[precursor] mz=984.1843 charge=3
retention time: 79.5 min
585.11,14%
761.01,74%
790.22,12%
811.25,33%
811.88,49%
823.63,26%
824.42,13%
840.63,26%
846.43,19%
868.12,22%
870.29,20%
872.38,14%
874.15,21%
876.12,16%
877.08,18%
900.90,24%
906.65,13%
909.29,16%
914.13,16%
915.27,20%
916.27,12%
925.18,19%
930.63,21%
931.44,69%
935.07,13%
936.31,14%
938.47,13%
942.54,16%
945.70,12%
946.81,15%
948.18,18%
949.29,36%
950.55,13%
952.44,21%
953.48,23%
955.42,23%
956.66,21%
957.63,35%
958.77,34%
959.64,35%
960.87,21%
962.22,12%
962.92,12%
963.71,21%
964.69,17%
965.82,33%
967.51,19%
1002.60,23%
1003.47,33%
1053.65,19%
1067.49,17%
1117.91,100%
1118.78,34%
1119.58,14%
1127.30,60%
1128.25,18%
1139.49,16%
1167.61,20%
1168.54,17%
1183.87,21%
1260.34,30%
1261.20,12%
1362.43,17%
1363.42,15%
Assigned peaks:
- 585.11: b_5
- 761.01: y_13²⁺
- 811.88: y_14²⁺
- 868.12: y_15²⁺
- 1053.65: y_18²⁺
- 1127.30: y_19²⁺
- 1183.87: y_20²⁺
- 1362.43: y_23²⁺
Putative IDs:
1) (+57.02)-VADELLFEELLTPEGAHIRQELNTR, probability 25%
Neutral mass: 2949.531 Da

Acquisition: The enzyme used for digestion was trypsin. Which fragmentation method? CID. Low-resolution MS/MS; allow 0.5 m/z on fragment masses.